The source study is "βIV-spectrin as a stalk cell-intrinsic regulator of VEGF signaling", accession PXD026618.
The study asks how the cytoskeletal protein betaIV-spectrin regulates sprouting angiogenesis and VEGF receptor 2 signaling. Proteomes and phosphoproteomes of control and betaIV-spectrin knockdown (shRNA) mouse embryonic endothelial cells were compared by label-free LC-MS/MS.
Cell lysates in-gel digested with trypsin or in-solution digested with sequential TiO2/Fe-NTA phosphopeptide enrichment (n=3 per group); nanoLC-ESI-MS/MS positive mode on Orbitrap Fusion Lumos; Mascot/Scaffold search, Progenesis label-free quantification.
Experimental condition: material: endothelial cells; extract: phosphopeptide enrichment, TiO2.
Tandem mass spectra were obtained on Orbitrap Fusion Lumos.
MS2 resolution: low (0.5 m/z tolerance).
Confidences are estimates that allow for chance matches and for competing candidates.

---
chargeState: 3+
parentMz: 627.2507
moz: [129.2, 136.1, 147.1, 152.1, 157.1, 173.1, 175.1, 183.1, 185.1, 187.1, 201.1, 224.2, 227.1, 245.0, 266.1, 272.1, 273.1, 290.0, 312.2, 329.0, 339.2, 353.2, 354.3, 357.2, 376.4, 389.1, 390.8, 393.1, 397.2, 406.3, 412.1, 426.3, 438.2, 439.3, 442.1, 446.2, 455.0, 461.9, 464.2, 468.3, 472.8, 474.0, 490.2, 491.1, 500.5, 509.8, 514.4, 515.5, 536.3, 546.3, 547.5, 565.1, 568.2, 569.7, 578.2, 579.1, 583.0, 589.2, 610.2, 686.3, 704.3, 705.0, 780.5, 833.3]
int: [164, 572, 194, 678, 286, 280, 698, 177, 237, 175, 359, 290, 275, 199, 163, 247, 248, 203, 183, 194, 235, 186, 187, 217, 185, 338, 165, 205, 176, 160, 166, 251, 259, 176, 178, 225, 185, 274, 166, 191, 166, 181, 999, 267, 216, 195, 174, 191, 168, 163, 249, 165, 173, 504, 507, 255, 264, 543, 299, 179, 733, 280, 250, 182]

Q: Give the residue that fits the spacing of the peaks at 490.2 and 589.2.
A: Here the gap is 99.0, a match for valine (V) with its residue mass of 99.1.

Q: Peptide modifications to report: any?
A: Modified: yes (phosphorylation on S6 and phosphorylation on S7).

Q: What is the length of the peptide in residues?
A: 16 residues.

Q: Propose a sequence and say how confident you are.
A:
  LAAQES[+79.9663]S[+79.9663]EAEDVTVDR: 99%

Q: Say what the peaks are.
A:
175.1 y1
290.0 y2
389.1 y3
490.2 y4
589.2 y5
704.3 y6
833.3 y7
185.1 b2
272.1 y2-H2O
273.1 y2-NH3
686.3 y6-H2O
157.1 a2 or y1-H2O
491.1 y4 isotope

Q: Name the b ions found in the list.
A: b2.

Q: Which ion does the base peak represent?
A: At m/z 490.2 the ion is y4, which denotes the last 4 residues (TVDR), charge 1+.